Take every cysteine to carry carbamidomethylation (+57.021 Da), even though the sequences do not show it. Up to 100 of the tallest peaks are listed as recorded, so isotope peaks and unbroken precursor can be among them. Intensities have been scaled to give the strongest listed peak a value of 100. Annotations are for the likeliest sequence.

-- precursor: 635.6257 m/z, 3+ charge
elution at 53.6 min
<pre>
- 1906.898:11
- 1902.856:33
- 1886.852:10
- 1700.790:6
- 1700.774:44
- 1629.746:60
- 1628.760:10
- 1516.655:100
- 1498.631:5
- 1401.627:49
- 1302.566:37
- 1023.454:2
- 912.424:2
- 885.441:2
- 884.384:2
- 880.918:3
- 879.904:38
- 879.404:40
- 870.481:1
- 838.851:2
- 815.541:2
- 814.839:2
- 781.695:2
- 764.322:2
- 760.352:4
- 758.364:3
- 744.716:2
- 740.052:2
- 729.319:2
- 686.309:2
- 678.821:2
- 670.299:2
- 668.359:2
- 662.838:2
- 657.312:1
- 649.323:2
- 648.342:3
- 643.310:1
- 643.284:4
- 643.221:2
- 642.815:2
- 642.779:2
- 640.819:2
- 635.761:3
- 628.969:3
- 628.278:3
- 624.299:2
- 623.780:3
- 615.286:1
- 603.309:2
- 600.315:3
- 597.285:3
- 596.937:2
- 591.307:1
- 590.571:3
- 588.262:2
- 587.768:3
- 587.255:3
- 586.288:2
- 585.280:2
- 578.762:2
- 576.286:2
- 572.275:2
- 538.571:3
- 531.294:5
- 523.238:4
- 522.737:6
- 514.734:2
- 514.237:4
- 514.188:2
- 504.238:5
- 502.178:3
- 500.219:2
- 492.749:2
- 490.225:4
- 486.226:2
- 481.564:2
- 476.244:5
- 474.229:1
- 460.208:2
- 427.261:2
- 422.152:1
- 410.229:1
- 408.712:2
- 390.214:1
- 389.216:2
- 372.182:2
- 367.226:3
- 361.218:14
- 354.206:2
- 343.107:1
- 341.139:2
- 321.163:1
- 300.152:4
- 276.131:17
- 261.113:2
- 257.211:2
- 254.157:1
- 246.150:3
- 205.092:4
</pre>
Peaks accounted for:
| m/z | ion |
|---|---|
| 531.294 | y4 |
| 474.229 | y7++ +WDD |
| 522.737 | y8++ +P |
| 587.255 | y9++ +E |
| 1302.566 | y10 +E |
| 1401.627 | y11 +V |
| 1516.655 | y12 +D |
| 1629.746 | y13 +L |
| 1700.790 | y14 +A |
| 879.404 | y15++ +G |
| 205.092 | b2 +FG |
| 276.131 | b3 +A |
| 389.216 | b4 +L |
| 504.238 | b5 +D |
| 603.309 | b6 +V |
| 372.182 | y6-H2O++ |
| 514.237 | y8-NH3++ |
| 578.762 | y9-NH3++ |
| 642.779 | y10-H2O++ |
| 643.284 | y10-NH3++ |
| 1498.631 | y12-H2O |
| 486.226 | b5-H2O |
| 361.218 | a4 |
| 476.244 | a5 |
| 300.152 | internal ALD |
| 514.188 | internal PWDD |
| 514.734 | y8-NH3++ M+1 |
| 523.238 | y8++ M+1 |
| 879.904 | y15++ M+1 |
Best match: FGALDVEEPWDDEARR, confident
Modified residues: none
Molecular formula: C83H121N23O29
Mass error: -7.8 ppm
Matched intensity: 63%
Bonds covered: 10 of 15
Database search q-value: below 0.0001
Residues whose order the peaks leave open: W10-D12, E13-R16

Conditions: Proteins were proteolysed with trypsin.